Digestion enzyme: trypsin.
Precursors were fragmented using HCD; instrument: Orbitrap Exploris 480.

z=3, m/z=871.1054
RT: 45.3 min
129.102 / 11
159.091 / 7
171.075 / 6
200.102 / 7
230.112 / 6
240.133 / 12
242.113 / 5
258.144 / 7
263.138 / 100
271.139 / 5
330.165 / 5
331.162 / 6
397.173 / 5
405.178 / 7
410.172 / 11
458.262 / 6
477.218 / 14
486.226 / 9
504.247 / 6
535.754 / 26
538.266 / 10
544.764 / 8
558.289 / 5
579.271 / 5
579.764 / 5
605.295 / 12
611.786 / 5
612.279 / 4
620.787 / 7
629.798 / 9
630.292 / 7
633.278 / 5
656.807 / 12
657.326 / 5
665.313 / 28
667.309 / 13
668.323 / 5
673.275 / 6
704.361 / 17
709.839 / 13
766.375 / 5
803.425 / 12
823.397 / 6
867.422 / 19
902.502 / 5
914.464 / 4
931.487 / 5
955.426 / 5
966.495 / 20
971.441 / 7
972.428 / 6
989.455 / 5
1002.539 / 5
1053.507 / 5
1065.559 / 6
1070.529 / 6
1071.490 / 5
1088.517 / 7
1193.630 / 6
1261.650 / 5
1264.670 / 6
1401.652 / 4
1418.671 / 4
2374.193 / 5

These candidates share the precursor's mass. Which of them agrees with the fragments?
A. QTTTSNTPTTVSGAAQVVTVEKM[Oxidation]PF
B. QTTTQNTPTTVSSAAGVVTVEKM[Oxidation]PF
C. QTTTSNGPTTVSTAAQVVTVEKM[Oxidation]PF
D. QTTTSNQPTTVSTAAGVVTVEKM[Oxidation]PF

Choose C, QTTTSNGPTTVSTAAQVVTVEKM[Oxidation]PF. Count of matched b and y ions: 14 for A, 13 for B, 16 for C and 14 for D.

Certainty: 99%
Ion assignments: 200.102: int. AQ, 230.112: b_2, 240.133: int. EK-H2O, 258.144: int. EK, 263.138: y_2, 271.139: int. AAQ, 330.165: int. TVE, 331.162: b_3, 405.178: int. EKM[Oxidation], 410.172: y_3, 458.262: int. TVEK, 504.247: int. VEKM[Oxidation], 538.266: y_4, 633.278: b_6, 667.309: y_5, 673.275: b_7-NH3, 766.375: y_6, 803.425: y_7-CH4SO, 867.422: y_7, 966.495: y_8, 971.441: b_10-H2O, 972.428: b_10-NH3, 989.455: b_10, 1065.559: y_9, 1071.490: b_11-NH3, 1088.517: b_11, 1193.630: y_10, 1264.670: y_11, 1401.652: b_15-NH3, 1418.671: b_15